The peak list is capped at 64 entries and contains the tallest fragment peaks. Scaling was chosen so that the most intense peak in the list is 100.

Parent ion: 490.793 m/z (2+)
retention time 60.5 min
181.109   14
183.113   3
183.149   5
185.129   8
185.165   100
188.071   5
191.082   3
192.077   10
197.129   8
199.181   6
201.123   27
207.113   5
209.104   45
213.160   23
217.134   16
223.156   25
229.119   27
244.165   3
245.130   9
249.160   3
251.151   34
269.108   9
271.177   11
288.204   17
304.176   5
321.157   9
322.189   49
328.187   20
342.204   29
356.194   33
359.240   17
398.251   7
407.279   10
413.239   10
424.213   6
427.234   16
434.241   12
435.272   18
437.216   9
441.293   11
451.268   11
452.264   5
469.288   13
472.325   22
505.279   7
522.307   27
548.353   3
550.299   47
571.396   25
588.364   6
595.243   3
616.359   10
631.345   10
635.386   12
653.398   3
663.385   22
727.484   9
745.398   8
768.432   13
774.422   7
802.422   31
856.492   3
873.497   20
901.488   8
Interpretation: VLDLIAHIS
Match confidence: probable
Mods: none
Elemental formula: C45H77N11O13
Matched intensity: 38%
Backbone bonds with an ion: 4 of 8
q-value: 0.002
Neutral mass: 979.571 Da
Residues whose order the peaks leave open: V1-L2, H7-S9
Ion assignments:
  185.17 a2
  201.12 y2-H2O
  213.16 b2
  322.19 int. IAH
  328.19 b3
  342.20 int. LDL
  356.19 y3
  413.24 int. DLIA
  427.23 y4
  435.27 int. LIAH
  522.31 y5-H2O
  635.39 y6-H2O
  653.40 y6
  768.43 y7

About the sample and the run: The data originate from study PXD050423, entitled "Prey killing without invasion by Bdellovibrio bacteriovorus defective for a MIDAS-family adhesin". Experimental condition: organism: Escherichia coli prey with Bdellovibrio bacteriovorus predator; strain: B. bacteriovorus HD100 Δbd0875 on E. coli S17-1; material: empty bdelloplasts enriched by Percoll gradient; genotype: predator deletion of bd0875 (MIDAS adhesin). The proteins underwent trypsin digestion. Instrument = Q Exactive; fragmentation = HCD.